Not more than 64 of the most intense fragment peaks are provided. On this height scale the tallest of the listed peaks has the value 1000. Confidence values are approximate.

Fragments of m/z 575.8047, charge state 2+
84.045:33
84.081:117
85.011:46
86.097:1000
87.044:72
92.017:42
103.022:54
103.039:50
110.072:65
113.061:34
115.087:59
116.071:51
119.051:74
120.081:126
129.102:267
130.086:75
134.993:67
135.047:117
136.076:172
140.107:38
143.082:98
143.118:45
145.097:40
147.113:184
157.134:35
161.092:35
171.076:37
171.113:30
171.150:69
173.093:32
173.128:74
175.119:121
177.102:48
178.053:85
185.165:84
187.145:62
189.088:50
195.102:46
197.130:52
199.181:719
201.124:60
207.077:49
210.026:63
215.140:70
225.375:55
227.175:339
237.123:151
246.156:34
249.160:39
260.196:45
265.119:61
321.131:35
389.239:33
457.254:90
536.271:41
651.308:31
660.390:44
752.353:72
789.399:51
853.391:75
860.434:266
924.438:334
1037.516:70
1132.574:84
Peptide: ILATTDM(ox)EIK
Confidence: secure
Theoretical neutral mass: 1149.5951 Da; Mass error: -0.2 ppm; Explained intensity: 57%; Bonds covered: 9 of 9; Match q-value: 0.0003; Observed mass: 1149.595 Da
Fragment annotation:
84.045:33 [imm E-H2O]
84.081:117 [imm K-NH3]
85.011:46 [?]
86.097:1000 [imm L/I]
87.044:72 [?]
92.017:42 [?]
103.022:54 [?]
103.039:50 [?]
110.072:65 [?]
113.061:34 [?]
115.087:59 [?]
116.071:51 [?]
119.051:74 [?]
120.081:126 [?]
129.102:267 [y1-H2O]
130.086:75 [y1-NH3]
134.993:67 [?]
135.047:117 [?]
136.076:172 [?]
140.107:38 [?]
143.082:98 [?]
143.118:45 [?]
145.097:40 [internal AT-CO]
147.113:184 [y1]
157.134:35 [?]
161.092:35 [?]
171.076:37 [?]
171.113:30 [?]
171.150:69 [?]
173.093:32 [internal AT]
173.128:74 [?]
175.119:121 [?]
177.102:48 [?]
178.053:85 [?]
185.165:84 [?]
187.145:62 [?]
189.088:50 [?]
195.102:46 [?]
197.130:52 [?]
199.181:719 [a2]
201.124:60 [?]
207.077:49 [?]
210.026:63 [?]
215.140:70 [?]
225.375:55 [?]
227.175:339 [b2]
237.123:151 [?]
246.156:34 [?]
249.160:39 [?]
260.196:45 [y2]
265.119:61 [?]
321.131:35 [?]
389.239:33 [y3]
457.254:90 [?]
536.271:41 [y4]
651.308:31 [y5]
660.390:44 [?]
752.353:72 [y6]
789.399:51 [y7-CH4SO]
853.391:75 [y7]
860.434:266 [y8-CH4SO]
924.438:334 [y8]
1037.516:70 [y9]
1132.574:84 [?]

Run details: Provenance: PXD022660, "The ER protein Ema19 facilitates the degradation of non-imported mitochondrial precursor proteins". Organisms in this study: Chlamydomonas reinhardtii and Saccharomyces cerevisiae. Recorded for this sample: material: cell lysate; medium: full medium with 2% glucose; extract: GFP-Trap co-immunoprecipitation, on-bead tryptic digest. The protein sample was treated with trypsin for digestion. Spectrometer: Q Exactive HF. Peaks come from MaxQuant's processed lists, in which most multiply charged fragments are given as 1+.